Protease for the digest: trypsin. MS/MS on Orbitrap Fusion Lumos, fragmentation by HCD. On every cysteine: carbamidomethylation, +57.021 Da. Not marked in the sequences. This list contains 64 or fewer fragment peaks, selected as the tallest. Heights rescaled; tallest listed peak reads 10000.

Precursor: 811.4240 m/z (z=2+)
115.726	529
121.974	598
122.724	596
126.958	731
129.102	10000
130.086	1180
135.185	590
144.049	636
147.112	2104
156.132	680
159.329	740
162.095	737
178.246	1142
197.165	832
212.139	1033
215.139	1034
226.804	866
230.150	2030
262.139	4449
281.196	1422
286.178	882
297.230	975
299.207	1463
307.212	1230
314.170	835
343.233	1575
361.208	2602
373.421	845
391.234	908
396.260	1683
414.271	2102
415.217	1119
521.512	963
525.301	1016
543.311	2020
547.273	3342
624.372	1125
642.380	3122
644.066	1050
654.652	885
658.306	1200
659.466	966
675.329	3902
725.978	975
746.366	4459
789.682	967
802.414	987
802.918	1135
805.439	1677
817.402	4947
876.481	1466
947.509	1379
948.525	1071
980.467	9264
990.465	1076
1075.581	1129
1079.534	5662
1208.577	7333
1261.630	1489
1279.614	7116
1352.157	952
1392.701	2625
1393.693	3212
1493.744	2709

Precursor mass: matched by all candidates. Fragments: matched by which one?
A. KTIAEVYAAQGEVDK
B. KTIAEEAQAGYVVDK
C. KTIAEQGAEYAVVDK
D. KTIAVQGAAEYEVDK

A, which is KTIAEVYAAQGEVDK.

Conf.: near certain
Annotation: 147.112 (y1); 262.139 (y2); 361.208 (y3); 547.273 (y5); 675.329 (y6); 746.366 (y7); 817.402 (y8); 980.467 (y9); 1079.534 (y10); 1208.577 (y11); 1279.614 (y12); 1392.701 (y13); 1493.744 (y14); 230.150 (b2); 343.233 (b3); 414.271 (b4); 543.311 (b5); 642.380 (b6); 805.439 (b7); 876.481 (b8); 1075.581 (b10); 1261.630 (b12); 129.102 (y1-H2O); 130.086 (y1-NH3); 658.306 (y6-NH3); 212.139 (b2-H2O); 396.260 (b4-H2O); 525.301 (b5-H2O); 624.372 (b6-H2O); 802.414 (prec-H2O++); 802.918 (prec-NH3++); 215.139 (int(TI)); 286.178 (int(TIA)); 314.170 (int(IAE)); 415.217 (int(TIAE)); 1393.693 (y13 M+1)